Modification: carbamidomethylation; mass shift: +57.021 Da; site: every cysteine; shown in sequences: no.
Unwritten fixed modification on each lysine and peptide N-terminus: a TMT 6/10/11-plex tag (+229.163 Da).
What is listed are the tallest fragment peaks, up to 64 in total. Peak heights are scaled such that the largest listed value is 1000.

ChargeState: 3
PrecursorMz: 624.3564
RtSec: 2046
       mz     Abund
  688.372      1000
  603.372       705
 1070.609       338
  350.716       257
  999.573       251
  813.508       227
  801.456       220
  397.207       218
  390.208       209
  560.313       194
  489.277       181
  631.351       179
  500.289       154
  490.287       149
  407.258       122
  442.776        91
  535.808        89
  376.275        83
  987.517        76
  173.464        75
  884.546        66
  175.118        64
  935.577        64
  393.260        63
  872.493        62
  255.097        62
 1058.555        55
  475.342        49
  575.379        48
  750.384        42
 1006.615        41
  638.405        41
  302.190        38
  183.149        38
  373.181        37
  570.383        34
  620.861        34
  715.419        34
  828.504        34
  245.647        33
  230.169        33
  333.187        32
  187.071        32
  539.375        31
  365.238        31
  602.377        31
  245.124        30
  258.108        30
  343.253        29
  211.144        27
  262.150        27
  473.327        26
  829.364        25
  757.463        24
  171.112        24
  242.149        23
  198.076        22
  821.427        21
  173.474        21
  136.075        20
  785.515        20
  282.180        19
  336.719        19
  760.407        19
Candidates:
1. IM(+15.99)LPLADALGAAVGASR [99%]
Calculated mass: 1870.0549 Da
Explained intensity: 75%
Backbone bonds with an ion: 15 of 16
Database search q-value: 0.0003
Order not fixed by the main ion series: P4-L5
Annotation: y1 175.118, y2 262.150, y3 333.187, y4 390.208, y5 489.277, y6 560.313, y7 631.351, y8 688.372, y9 801.456, y10 872.493, y11 987.517, y12 1058.555, b1 343.253, b2 490.287, b3 603.372, b5 813.508, b6 884.546, b7 999.573, b8 1070.609, y2-17 245.124, y4-17 373.181, b3-64 539.375, b7-64 935.577, b8-64 1006.615, a3 575.379, a5 785.515, int. LG 171.112, int. LP-28 183.149, int. AD 187.071, int. LP 211.144, int. ALG 242.149, int. ADA 258.108, int. PLA 282.180, int. PLAD 397.207, cleaved tag 230.169

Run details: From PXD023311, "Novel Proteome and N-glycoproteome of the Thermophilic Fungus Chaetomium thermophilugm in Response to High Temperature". Species of origin: Thermochaetoides thermophila. Sample details: strain: CGMCC 3.17990; material: mycelium; medium: CCM medium; time: 3 days growth; temperature: 30, 50 and 55 °C mixed in one TMT set; fraction: 18. Enzyme used for proteolysis: trypsin. Peptides were fragmented with HCD and the spectra were recorded on Q Exactive Plus.